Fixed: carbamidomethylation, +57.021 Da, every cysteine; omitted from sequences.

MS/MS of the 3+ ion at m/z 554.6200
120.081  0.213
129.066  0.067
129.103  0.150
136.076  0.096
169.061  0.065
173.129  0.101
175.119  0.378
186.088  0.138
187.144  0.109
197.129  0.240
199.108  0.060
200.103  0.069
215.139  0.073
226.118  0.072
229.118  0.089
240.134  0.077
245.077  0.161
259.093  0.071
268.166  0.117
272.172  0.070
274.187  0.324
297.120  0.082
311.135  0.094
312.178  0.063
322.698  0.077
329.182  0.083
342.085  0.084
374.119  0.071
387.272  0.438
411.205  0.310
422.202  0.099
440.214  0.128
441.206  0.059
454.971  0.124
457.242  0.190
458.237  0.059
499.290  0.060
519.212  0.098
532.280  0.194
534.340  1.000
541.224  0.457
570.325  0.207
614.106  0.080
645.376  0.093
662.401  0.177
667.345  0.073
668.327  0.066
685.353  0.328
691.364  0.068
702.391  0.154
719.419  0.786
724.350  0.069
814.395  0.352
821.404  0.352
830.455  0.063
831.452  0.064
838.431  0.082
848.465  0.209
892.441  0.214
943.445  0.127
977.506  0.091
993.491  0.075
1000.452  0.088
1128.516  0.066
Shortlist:
1) KEAQLDEEGQFLVR (99%)
Mods: none
Monoisotopic mass: 1660.8420 Da
Error: -2.3 ppm
Matched intensity: 61%
Bond coverage: 11 of 13
Organism: Homo sapiens
Precursor neutral mass: 1660.838 Da
Residues whose order the peaks leave open: K1-A3
Peak annotations: y1 175.119, y2 274.187, y3 387.272, y4 534.340, y5 662.401, y6 719.419, y7 848.465, y8 977.506, y11^2+ 667.345, b3 329.182, b4 457.242, b5 570.325, b6 685.353, b7 814.395, b8 943.445, b9 1000.452, b10 1128.516, y5-NH3 645.376, y6-NH3 702.391, y7-H2O 830.455, b2-H2O 240.134, b4-NH3 440.214, b6-NH3 668.327, int. GQ 186.088, int. AQ 200.103, int. LD 229.118, int. DE 245.077, int. EE 259.093, int. DEE 374.119, Imm-F 120.081, y7-H2O isotope 831.452

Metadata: The sample was obtained from Homo sapiens. Peptides were generated by digestion with trypsin. Fragment ions were generated by HCD.